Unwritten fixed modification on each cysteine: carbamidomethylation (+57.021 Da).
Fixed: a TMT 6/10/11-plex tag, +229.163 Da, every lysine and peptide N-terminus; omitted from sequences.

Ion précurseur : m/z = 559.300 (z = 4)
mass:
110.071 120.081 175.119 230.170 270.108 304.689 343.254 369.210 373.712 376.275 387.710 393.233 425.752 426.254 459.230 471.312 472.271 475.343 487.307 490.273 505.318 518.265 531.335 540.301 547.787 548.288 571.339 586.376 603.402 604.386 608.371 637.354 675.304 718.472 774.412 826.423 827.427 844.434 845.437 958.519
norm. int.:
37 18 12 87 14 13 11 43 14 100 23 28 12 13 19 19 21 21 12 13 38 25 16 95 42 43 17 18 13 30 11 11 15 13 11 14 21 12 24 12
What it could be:
1) YFPHFNLSHGSDQVK (confidence 0.99)
Elemental formula: C98[13C]8H154N24[15N]2O27; Intensity explained: 48%; Cleavages seen: 8 of 14; Observed mass: 2233.171 Da
Assignments: y1 at 376.275 | b2 at 540.301 | whole tag at 230.170 | immonium H at 110.071 | b1 at 393.233 | b6(2+) at 518.265 | b4(2+) at 387.710 | y2 at 475.343 | y3-17 at 586.376 | immonium F at 120.081 | y3 at 603.402 | b3 at 637.354 | b4 at 774.412

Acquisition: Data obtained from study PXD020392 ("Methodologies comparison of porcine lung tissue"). The sample derives from Sus scrofa domesticus. Proteolytic enzyme: trypsin. The mass spectrometer used was Orbitrap Fusion Lumos, with HCD as the fragmentation method.